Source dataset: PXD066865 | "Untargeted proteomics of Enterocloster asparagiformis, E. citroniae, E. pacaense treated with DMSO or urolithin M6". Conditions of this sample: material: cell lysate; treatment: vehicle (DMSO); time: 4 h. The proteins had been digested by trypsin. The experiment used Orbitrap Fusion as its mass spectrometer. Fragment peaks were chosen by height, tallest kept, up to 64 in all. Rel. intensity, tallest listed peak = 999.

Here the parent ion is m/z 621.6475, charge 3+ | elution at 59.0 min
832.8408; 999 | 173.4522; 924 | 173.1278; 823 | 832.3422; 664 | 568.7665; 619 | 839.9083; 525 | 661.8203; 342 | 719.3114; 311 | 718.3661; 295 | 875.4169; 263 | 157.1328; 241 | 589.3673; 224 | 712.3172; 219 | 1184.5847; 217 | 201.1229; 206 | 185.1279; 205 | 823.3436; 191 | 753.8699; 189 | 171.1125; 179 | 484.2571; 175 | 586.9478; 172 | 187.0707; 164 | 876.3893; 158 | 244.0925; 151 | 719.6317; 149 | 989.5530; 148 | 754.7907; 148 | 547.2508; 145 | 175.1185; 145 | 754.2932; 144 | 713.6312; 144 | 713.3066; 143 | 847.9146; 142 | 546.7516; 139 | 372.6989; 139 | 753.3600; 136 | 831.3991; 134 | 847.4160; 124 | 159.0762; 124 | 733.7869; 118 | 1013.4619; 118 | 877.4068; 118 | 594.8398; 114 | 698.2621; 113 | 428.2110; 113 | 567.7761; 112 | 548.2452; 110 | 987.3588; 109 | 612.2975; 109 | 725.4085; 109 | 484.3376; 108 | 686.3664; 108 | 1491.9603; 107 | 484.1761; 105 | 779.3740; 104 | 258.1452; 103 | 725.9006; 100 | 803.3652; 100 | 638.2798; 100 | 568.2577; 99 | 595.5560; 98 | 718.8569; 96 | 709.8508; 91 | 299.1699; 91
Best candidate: LANEIM[Oxidation]DAANNTGASVKK (very likely, 90%)
Precursor mass error: +0.2 ppm; Bond coverage: 8 of 17; Observed mass: 1861.921 Da
Identified fragments: y16²⁺ at 839.9083; y13²⁺ at 661.8203; y14²⁺ at 718.3661; y17²⁺ at 875.4169; a2 at 157.1328; y6 at 589.3673; b2 at 185.1279; y10 at 989.5530; y16-NH3²⁺ at 831.3991; b4 at 428.2110; y14-CH4SO²⁺ at 686.3664; int. ASV at 258.1452; b7 at 803.3652; y14-NH3²⁺ at 709.8508; b3 at 299.1699